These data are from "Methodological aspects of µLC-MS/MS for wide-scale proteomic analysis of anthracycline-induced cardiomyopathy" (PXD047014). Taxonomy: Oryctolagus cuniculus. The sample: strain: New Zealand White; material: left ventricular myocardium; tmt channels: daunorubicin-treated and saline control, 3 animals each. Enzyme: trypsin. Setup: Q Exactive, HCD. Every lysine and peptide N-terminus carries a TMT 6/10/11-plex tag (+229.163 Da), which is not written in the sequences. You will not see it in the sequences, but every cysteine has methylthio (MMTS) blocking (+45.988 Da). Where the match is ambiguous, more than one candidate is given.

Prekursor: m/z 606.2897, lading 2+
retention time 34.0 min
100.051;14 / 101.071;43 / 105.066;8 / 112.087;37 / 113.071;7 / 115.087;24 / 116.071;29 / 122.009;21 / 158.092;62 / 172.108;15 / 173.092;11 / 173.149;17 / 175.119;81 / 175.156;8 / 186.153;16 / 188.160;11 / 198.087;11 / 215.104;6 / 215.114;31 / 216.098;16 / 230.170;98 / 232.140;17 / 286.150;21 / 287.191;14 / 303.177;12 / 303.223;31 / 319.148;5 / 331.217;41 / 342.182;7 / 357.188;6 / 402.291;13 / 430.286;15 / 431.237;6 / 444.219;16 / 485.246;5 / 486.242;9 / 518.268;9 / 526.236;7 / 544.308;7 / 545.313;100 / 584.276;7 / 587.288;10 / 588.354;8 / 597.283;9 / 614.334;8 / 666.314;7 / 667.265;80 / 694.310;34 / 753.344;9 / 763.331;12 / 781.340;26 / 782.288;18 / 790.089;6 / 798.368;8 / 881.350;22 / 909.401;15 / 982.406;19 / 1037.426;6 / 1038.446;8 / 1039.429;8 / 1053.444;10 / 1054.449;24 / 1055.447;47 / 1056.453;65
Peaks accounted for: 175.119 -> y1 +R | 232.140 -> y2 +G | 303.177 -> y3 +A | 431.237 -> y4 +Q | 518.268 -> y5 +S | 667.265 -> y6 +C | 782.288 -> y7 +D | 331.217 -> b1 +T | 430.286 -> b2 +V | 545.313 -> b3 +D | 694.310 -> b4 +C | 781.340 -> b5 +S | 909.401 -> b6 +Q | 158.092 -> y1-NH3 | 215.114 -> y2-NH3 | 286.150 -> y3-NH3 | 763.331 -> b5-H2O | 303.223 -> a1 | 402.291 -> a2 | 666.314 -> a4 | 753.344 -> a5 | 597.283 -> p-H2O^2 | 198.087 -> internal SQ-H2O | 215.104 -> internal VD | 216.098 -> internal SQ | 101.071 -> immonium Q | 112.087 -> immonium R-NH3 | 230.170 -> cleaved tag
Candidate: TVDCSQAGR
Certainty: secure
Molecular formula: C44[13C]4H83N14[15N]O17S2; Bonds covered: 8 of 8; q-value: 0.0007; Precursor neutral mass: 1210.565 Da; Termini: one end was not made by the enzyme